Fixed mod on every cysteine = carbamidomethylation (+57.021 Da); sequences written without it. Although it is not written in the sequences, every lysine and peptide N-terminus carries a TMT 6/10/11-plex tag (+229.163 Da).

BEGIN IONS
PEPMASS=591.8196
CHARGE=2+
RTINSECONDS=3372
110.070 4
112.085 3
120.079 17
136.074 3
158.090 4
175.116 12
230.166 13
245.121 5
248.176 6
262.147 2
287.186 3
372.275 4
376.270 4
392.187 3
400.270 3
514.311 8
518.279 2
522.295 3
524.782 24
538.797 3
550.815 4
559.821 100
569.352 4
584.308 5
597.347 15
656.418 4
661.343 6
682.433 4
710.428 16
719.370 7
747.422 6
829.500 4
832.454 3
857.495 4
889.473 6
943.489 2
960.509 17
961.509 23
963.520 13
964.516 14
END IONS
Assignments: 175.116 (y1+ +R), 262.147 (y2+ +S), 522.295 (y4+ +LF), 392.187 (y7++ +GGM(ox)), 287.186 (b1+ +G), 400.270 (b2+ +L), 514.311 (b4+ +GG), 661.343 (b5+ +M(ox)), 158.090 (y1-NH3+), 245.121 (y2-NH3+), 719.370 (y7-CH4SO+), 832.454 (y8-CH4SO+), 597.347 (b5-CH4SO+), 710.428 (b6-CH4SO+), 857.495 (b7-CH4SO+), 372.275 (a2+), 559.821 (parent-CH4SO++), 112.085 (imm(R-NH3)), 120.079 (imm(F)), 230.166 (tag ion)
Best candidate: GLGGM(ox)LFSR (99%)
Elemental formula: C49[13C]4H88N13[15N]O14S; Calculated monoisotopic mass: 1181.6430 Da; Explained intensity: 60%; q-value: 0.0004; Protein match: Phospholipase DDHD1 (Ddhd1, Q80YA3); Position in protein: 403-411; Organism: Mus musculus; Observed mass: 1181.625 Da

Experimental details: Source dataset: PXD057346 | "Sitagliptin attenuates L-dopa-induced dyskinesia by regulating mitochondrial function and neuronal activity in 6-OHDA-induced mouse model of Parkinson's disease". The sample was prepared from Mus musculus. The protein sample was treated with trypsin for digestion. Data were collected with HCD fragmentation on Orbitrap Exploris 240.